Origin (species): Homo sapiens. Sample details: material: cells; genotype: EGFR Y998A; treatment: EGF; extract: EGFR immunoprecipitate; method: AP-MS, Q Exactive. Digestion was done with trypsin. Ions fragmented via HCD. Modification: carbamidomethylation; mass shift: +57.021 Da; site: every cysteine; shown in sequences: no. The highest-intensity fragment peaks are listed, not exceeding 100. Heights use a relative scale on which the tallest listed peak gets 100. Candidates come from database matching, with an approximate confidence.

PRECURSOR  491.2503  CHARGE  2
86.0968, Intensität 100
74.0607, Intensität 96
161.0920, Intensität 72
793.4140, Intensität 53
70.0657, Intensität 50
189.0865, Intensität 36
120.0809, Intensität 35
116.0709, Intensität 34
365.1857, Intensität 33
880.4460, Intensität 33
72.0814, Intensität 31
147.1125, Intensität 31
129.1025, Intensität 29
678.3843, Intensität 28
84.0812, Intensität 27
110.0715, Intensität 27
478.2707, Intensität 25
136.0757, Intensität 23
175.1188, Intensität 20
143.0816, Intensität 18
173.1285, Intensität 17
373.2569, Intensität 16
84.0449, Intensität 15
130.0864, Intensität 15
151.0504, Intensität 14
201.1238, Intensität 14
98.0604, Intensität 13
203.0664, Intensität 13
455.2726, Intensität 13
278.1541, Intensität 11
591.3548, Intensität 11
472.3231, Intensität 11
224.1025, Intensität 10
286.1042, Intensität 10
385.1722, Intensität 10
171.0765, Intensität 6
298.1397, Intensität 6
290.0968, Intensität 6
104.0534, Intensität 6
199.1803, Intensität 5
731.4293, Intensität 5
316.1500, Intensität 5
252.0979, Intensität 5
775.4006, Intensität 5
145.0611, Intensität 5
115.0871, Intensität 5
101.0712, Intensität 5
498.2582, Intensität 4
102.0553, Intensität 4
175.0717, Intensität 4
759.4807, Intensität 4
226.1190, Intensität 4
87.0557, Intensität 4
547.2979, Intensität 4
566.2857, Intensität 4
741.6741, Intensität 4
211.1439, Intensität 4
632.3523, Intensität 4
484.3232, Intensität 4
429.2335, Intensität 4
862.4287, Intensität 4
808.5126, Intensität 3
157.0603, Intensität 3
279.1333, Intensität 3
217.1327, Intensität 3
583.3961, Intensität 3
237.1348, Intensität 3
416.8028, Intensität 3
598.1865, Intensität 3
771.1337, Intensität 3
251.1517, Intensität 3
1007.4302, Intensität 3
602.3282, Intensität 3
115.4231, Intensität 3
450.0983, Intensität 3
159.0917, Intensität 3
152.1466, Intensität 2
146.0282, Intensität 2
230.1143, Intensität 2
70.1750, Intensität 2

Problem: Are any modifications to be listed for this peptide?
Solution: No.

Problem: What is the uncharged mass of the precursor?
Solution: By the relation M = (m/z − 1.00728) × 2, M is 980.486 Da.

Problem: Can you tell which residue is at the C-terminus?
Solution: Lysine, K.

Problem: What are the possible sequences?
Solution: TSDSLLSMK (0.99)

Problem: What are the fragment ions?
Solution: {"a(1)": 74.0607, "immonium K-NH3": 84.0812, "immonium L/I": 86.0968, "immonium M": 104.0534, "y(1)-H2O": 129.1025, "y(1)-NH3": 130.0864, "y(1)": 147.1125, "a(2)": 161.0920, "b(2)-H2O": 171.0765, "internal-SL-CO": 173.1285, "internal-SD-CO": 175.0717, "b(2)": 189.0865, "internal-SL": 201.1238, "internal-SD": 203.0664, "y(2)": 278.1541, "b(3)-H2O": 286.1042, "internal-SDS": 290.0968, "internal-DSL-H2O": 298.1397, "internal-DSL": 316.1500, "y(3)": 365.1857, "internal-DSLL": 429.2335, "y(4)": 478.2707, "y(5)": 591.3548, "y(6)": 678.3843, "y(7)-H2O": 775.4006, "y(7)": 793.4140, "y(8)-H2O": 862.4287, "y(8)": 880.4460}